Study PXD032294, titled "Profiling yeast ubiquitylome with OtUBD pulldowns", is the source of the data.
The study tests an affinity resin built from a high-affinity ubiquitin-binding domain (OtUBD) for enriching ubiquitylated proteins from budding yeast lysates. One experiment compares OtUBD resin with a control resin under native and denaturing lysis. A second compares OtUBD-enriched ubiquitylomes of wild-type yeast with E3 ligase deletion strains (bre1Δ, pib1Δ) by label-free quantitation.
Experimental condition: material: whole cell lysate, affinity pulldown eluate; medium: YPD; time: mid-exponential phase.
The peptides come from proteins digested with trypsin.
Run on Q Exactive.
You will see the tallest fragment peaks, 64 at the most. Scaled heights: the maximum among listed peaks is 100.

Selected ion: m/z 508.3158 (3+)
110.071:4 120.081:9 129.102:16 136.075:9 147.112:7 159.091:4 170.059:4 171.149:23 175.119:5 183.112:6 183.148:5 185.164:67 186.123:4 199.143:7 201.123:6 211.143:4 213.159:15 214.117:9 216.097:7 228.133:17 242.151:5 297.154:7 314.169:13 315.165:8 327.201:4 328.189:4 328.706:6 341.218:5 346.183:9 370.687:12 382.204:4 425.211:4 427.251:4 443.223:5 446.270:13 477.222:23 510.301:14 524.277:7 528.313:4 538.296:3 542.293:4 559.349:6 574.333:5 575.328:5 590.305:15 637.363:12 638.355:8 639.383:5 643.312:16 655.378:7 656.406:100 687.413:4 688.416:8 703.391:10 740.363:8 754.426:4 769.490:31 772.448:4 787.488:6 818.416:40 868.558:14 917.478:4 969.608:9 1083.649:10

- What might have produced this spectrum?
  VIGAVNTVIPLGNKK
ID confidence: very high, 99%

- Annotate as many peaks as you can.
  y1+ (147.112) | y4+ (446.270) | y5+ (559.349) | y6+ (656.406) | y6++ (328.706) | y7+ (769.490) | y8+ (868.558) | y9+ (969.608) | y10+ (1083.649) | b2+ (213.159) | b4+ (341.218) | b7+ (655.378) | y1-H2O+ (129.102) | y6-NH3+ (639.383) | b7-H2O+ (637.363) | b7-NH3+ (638.355) | a2+ (185.164) | internal-TV-H2O (183.112) | internal-IP-CO (183.148) | internal-VN-CO (186.123) | internal-TV (201.123) | internal-IP (211.143) | internal-VN (214.117) | internal-NT (216.097) | internal-GAV (228.133) | internal-IGA (242.151) | internal-VNT-H2O (297.154) | internal-VNT (315.165) | internal-PLGN (382.204) | internal-PLGNK (510.301)

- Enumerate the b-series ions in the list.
  b2, b4 and b7.

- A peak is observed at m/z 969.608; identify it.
  The signal at m/z 969.608 is annotated y9+: the last 9 residues (TVIPLGNKK), charge 1+.

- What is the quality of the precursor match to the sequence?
  The expected m/z is 508.3154, making the error +0.9 ppm.

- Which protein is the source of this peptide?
  Pentafunctional AROM polypeptide (ARO1, P08566), residues 1386 to 1400.